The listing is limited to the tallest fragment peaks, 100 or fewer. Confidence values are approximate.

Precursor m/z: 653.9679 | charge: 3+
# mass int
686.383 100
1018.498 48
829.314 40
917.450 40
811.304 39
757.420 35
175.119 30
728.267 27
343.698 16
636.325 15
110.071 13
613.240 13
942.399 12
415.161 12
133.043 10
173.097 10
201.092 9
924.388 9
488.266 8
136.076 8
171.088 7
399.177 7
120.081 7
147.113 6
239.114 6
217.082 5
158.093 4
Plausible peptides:
1. HTDC(+57.02)VDTITC(+57.02)APTEAIR: 0.99
Modified residues: carbamidomethylation on C4 and carbamidomethylation on C10 | Monoisotopic mass: 1958.8826 Da | Precursor error: -0.4 ppm | Share of listed intensity explained: 86% | Cleavages seen: 9 of 16 | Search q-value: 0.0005 | Measured neutral mass: 1958.882 Da | Order not shown by the fragments: H1-T2, D3-V5, P12-I16
Peak assignments: 175.119 y1+, 686.383 y6+, 343.698 y6++, 757.420 y7+, 917.450 y8+, 1018.498 y9+, 239.114 b2+, 613.240 b5+, 728.267 b6+, 829.314 b7+, 415.161 b7++, 942.399 b8+, 158.093 y1-NH3+, 811.304 b7-H2O+, 924.388 b8-H2O+, 217.082 internal TD, 110.071 Imm-H, 133.043 Imm-C(cam)

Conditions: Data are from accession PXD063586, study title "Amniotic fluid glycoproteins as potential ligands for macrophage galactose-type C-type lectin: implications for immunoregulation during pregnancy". The sample comes from Homo sapiens. The study tests whether human amniotic fluid glycoproteins bind the macrophage galactose-type C-type lectin (MGL, CLEC10A), a possible immunoregulatory route during pregnancy. Amniotic fluid proteins were isolated by MGL pull-down and by the GalNAc-binding lectins WFL and VVL, and identified by LC-MS/MS. MGL-isolated proteins were also separated by gel into fractions. The sample: material: amniotic fluid. Digest: trypsin. Analysis was carried out on Orbitrap Exploris 480.